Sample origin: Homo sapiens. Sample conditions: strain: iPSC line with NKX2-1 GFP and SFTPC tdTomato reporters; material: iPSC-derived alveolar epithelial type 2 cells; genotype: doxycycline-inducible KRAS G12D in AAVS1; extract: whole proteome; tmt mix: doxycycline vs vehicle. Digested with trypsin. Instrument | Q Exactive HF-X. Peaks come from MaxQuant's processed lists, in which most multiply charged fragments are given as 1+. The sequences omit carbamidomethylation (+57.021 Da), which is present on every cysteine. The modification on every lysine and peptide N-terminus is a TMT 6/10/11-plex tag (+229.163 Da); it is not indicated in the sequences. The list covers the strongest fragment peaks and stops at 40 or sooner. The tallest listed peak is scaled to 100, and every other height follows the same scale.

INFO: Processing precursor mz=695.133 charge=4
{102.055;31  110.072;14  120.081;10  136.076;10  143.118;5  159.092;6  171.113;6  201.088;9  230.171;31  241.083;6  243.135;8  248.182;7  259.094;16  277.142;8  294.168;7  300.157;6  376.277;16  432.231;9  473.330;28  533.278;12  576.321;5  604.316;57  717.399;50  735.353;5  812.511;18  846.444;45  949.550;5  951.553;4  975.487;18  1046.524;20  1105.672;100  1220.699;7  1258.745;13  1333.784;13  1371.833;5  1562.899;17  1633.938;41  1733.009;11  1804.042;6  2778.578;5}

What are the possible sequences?
1) SDTALEEAVAEVLDHRPIEPK | 99%

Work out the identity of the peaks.
102.055 = imm(E); 110.072 = imm(H); 143.118 = internal AV-CO; 171.113 = internal AV; 201.088 = internal EA; 230.171 = whole tag; 241.083 = internal EE-H2O; 243.135 = internal LE; 259.094 = internal EE; 294.168 = internal HR; 300.157 = internal EAV; 376.277 = y1; 432.231 = b2; 473.330 = y2; 533.278 = b3; 576.321 = a4; 604.316 = b4; 717.399 = b5; 812.511 = y5; 846.444 = b6; 975.487 = b7; 1046.524 = b8; 1105.672 = y7; 1220.699 = y8; 1333.784 = y9

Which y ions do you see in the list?
y1, y2, y5, y7, y8 and y9.